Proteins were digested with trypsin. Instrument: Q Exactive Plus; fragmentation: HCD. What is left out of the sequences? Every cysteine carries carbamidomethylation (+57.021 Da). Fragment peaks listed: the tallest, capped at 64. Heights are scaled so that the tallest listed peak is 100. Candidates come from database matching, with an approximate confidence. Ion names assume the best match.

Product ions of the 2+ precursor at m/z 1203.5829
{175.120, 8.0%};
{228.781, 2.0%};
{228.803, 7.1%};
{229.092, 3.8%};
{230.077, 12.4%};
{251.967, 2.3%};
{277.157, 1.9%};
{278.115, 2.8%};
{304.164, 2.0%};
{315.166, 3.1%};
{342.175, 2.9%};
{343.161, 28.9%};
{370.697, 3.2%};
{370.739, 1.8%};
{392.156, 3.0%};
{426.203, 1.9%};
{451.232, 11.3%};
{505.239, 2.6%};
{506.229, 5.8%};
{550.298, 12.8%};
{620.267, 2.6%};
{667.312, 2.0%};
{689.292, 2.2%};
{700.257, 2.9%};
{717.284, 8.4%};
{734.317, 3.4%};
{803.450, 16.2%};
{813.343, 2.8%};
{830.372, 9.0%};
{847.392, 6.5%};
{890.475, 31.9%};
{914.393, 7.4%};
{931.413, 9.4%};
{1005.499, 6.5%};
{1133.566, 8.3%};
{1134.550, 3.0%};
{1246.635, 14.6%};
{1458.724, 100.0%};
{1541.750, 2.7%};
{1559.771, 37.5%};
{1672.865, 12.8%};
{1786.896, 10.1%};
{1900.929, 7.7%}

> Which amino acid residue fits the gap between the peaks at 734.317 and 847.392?
Observed difference: 113.075. Matching residue: leucine or isoleucine (L/I). Residue mass: 113.084.

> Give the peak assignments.
175.120,y1
304.164,y2
451.232,y3
550.298,y4
803.450,y7
890.475,y8
1005.499,y9
1133.566,y10
1246.635,y11
1458.724,y13
1559.771,y14
1672.865,y15
1786.896,y16
1900.929,y17
230.077,b2
343.161,b3
506.229,b4
620.267,b5
734.317,b6
847.392,b7
1541.750,y14-18
717.284,b6-17
830.372,b7-17
931.413,b8-17
315.166,a3
229.092,internal-NN
277.157,internal-LY
278.115,internal-YN
342.175,internal-NNL
392.156,internal-YNN
505.239,internal-LYNN

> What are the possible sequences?
NDLYNNLTPDLQDSPGVVFER
Confidence: firm, 99%
Lower-ranked matches: none

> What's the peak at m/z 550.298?
At m/z 550.298 the ion is y4, which denotes the last 4 residues (VFER), charge 1+.

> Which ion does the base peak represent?
For m/z 1458.724, the assignment is y13: the last 13 residues (PDLQDSPGVVFER), charge 1+.

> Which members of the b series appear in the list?
b2, b3, b4, b5, b6 and b7.